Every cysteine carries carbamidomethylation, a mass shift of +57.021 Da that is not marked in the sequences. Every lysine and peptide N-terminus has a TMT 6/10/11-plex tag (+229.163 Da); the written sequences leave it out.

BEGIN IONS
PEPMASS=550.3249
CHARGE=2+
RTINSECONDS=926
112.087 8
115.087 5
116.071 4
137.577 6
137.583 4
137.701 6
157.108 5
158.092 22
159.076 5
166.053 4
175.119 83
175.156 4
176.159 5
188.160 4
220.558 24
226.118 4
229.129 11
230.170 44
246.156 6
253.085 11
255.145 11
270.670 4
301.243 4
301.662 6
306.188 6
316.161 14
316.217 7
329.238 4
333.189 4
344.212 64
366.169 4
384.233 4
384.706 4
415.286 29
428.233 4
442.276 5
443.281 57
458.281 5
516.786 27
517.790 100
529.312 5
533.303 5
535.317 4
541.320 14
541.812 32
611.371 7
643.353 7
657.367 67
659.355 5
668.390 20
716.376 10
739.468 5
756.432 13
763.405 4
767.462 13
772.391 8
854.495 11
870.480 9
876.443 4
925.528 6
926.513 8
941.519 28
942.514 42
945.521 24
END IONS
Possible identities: {"NVPAGVSAR": 0.99}
Formula: C44[13C]4H83N14[15N]O14
Calculated monoisotopic mass: 1098.6348 Da
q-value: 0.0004
Identified fragments: 112.087 [imm(R-NH3)] | 157.108 [y(1)-H2O] | 158.092 [y(1)-NH3] | 159.076 [SA internal] | 175.119 [y(1)] | 226.118 [PAG internal] | 229.129 [y(2)-NH3] | 230.170 [cleaved tag] | 246.156 [y(2)] | 316.161 [y(3)-NH3] | 316.217 [a(1)] | 333.189 [y(3)] | 344.212 [b(1)] | 415.286 [a(2)] | 443.281 [b(2)] | 541.320 [prec-H2O 2+] | 541.812 [prec-NH3 2+] | 611.371 [b(4)] | 657.367 [y(7)] | 668.390 [b(5)] | 739.468 [a(6)] | 756.432 [y(8)] | 767.462 [b(6)] | 854.495 [b(7)] | 925.528 [b(8)]

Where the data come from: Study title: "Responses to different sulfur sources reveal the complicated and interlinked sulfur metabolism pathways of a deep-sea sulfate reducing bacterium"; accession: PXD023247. The analysed material came from Oceanidesulfovibrio marinus. Conditions of this sample: run type: fraction series; strain: CS1; material: cells. Digestion: trypsin. These are HCD spectra acquired on Q Exactive Plus.